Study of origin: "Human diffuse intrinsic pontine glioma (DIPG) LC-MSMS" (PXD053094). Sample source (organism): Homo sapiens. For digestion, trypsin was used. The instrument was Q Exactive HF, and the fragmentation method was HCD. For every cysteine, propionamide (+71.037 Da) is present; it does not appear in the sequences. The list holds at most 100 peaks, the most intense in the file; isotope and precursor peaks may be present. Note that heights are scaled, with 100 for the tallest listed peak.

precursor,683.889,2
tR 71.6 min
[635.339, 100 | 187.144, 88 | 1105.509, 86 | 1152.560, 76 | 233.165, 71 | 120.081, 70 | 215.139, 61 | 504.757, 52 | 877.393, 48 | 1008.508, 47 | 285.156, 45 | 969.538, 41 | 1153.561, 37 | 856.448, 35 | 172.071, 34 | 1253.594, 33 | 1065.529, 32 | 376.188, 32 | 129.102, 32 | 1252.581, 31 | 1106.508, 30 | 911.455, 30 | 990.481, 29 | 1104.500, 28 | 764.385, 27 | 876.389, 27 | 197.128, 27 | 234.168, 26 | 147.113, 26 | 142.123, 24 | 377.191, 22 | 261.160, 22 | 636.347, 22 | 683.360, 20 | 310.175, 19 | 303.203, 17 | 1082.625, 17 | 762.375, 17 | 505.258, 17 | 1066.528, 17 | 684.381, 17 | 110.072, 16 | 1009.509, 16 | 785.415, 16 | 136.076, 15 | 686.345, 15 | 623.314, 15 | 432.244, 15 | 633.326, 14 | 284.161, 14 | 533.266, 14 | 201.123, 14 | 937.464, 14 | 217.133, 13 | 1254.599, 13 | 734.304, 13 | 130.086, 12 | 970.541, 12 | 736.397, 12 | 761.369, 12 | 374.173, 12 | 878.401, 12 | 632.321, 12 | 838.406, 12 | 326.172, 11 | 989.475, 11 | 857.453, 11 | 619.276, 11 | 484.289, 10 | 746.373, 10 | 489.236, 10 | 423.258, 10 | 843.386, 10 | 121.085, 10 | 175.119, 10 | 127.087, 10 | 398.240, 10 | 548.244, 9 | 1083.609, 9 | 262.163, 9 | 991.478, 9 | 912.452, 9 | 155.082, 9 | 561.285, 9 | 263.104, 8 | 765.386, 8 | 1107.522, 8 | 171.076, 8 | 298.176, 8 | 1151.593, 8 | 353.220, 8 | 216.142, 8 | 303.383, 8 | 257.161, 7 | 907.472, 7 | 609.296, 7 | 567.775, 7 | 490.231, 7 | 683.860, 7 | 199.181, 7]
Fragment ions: b3 at 285.156, y9 at 969.538, y8 at 856.448, b2 at 172.071, y1-H2O at 129.102, y1 at 147.113, y10 at 1082.625, imm(H) at 110.072, y7 at 785.415, y6 at 686.345, y1-NH3 at 130.086, y9 iso1 at 970.541, y8 iso1 at 857.453, y4 at 484.289, b4 at 398.240, a3 at 257.161
Proposed sequence: GNIILAVSDHISK [90%]
Backbone bonds with an ion: 8 of 12
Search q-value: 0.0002
Order not shown by the fragments: G1-N2, S8-D9, H10-S12